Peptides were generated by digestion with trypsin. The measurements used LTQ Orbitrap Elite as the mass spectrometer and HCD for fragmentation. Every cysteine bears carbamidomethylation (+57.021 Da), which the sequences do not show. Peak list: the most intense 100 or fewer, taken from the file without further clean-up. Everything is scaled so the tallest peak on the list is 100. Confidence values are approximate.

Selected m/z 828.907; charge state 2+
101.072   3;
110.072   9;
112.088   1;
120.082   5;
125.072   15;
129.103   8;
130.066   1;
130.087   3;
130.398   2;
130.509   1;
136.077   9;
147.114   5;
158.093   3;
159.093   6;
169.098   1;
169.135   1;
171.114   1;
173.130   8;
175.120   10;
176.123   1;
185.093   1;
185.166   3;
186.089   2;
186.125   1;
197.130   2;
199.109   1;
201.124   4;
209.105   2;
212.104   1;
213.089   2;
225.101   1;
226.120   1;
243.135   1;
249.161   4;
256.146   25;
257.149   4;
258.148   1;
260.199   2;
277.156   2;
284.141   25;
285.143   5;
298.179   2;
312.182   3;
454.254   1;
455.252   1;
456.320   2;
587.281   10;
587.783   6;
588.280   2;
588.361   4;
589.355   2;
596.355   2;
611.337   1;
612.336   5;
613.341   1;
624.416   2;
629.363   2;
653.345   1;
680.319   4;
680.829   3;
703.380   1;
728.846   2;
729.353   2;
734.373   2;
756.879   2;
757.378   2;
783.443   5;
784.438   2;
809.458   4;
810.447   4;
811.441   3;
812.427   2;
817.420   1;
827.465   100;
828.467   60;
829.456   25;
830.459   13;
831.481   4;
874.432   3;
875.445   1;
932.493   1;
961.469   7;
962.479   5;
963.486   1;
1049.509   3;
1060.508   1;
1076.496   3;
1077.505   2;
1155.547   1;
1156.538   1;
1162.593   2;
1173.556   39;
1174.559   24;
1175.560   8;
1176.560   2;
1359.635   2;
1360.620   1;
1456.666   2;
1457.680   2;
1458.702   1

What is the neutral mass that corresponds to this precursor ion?
Mass (neutral) 1655.799 Da, computed as (m/z − 1.00728) × 2.

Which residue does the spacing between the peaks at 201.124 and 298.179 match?
It works out to 97.055, which fits proline (P) (residue mass 97.053).

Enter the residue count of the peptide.
The peptide is 15 residues long.

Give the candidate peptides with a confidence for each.
SIPWPDSGNDSVNIR
How sure: 99%

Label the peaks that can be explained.
imm(R-NH3)	112.09
y1-NH3	158.09
imm(W)	159.09
a2	173.13
y1	175.12
y1 iso1	176.12
b2	201.12
b3	298.18
y11++	587.28
y11++ iso1	587.78
y11++ iso2	588.28
y12++	680.32
y6	703.38
y13++	728.85
y13++ iso1	729.35
y7	817.42
y8	874.43
y9	961.47
y9 iso1	962.48
y9 iso2	963.49
y10	1076.50
y10 iso1	1077.51
y11-H2O	1155.55
y11-NH3	1156.54
y11	1173.56
y11 iso1	1174.56
y11 iso2	1175.56
y11 iso3	1176.56
y12	1359.64
y13	1456.67
y13 iso1	1457.68